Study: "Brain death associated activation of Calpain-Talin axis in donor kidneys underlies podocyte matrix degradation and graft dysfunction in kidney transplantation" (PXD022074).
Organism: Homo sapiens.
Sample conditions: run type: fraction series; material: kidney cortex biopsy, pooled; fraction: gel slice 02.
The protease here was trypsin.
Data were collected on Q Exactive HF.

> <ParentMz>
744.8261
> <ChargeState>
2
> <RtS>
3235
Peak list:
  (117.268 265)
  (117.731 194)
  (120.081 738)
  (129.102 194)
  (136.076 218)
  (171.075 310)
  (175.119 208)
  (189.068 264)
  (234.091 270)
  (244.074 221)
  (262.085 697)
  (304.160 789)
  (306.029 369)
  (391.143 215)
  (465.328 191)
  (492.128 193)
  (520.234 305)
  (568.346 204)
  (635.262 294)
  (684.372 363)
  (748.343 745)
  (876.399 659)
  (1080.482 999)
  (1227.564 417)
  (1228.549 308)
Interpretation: C[Carbamidomethyl]TFGFQLDTDER, 0.99
Elemental formula: C63H93N17O23S
Precursor mass error: +1.7 ppm
Explained intensity: 68%
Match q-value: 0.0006
Source protein: Low-density lipoprotein receptor-related protein 2 (LRP2, P98164)
Fragment assignments:
- y1, 175.119
- y2, 304.160
- y4, 520.234
- y5, 635.262
- y6, 748.343
- y7, 876.399
- y9, 1080.482
- y10, 1227.564
- b2, 262.085
- b2-H2O, 244.074
- b3-H2O, 391.143
- a2, 234.091
- imm. F, 120.081